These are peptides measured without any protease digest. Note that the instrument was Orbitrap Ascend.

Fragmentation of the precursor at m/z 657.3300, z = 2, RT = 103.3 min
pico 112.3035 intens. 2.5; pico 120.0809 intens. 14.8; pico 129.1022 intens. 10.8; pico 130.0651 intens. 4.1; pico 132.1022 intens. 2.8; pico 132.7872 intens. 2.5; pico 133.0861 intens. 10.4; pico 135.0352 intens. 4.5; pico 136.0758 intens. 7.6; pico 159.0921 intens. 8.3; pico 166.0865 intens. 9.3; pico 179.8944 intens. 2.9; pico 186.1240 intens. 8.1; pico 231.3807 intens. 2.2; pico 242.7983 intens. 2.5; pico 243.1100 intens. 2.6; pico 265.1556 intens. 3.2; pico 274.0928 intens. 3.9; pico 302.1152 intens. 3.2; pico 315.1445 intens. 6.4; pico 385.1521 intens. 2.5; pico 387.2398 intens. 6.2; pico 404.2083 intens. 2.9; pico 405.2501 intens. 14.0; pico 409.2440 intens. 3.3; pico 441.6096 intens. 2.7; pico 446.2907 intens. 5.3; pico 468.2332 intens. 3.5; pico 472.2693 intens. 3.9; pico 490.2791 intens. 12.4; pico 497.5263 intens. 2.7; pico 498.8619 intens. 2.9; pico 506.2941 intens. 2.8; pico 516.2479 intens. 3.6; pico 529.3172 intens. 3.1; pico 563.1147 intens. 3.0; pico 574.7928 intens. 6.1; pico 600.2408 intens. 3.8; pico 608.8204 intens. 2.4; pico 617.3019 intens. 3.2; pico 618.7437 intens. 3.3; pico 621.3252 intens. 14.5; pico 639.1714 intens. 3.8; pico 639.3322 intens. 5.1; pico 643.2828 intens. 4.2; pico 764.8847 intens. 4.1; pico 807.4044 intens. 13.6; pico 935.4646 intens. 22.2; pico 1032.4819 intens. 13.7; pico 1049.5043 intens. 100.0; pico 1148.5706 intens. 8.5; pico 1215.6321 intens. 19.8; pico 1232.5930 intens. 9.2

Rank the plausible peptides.
1. KYITDWQNVF - very high, 99%

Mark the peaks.
166.0865 -> y1 +F, 265.1556 -> y2 +V, 405.2501 -> b3 +KYI, 506.2941 -> b4 +T, 621.3252 -> b5 +D, 807.4044 -> b6 +W, 404.2083 -> b6^2, 935.4646 -> b7 +Q, 468.2332 -> b7^2, 1049.5043 -> b8 +N, 1148.5706 -> b9 +V, 574.7928 -> b9^2, 387.2398 -> b3-H2O, 1032.4819 -> b8-NH3, 516.2479 -> b8-H2O^2, 243.1100 -> internal-QN, 302.1152 -> internal-DW, 315.1445 -> internal-WQ, 120.0809 -> imm F, 136.0758 -> imm Y, 159.0921 -> imm W

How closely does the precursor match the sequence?
Computed m/z 657.3299, giving +0.2 ppm error.

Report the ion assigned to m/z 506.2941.
Ion b4 is the peak at m/z 506.2941: the first 4 residues (KYIT), charge 1+.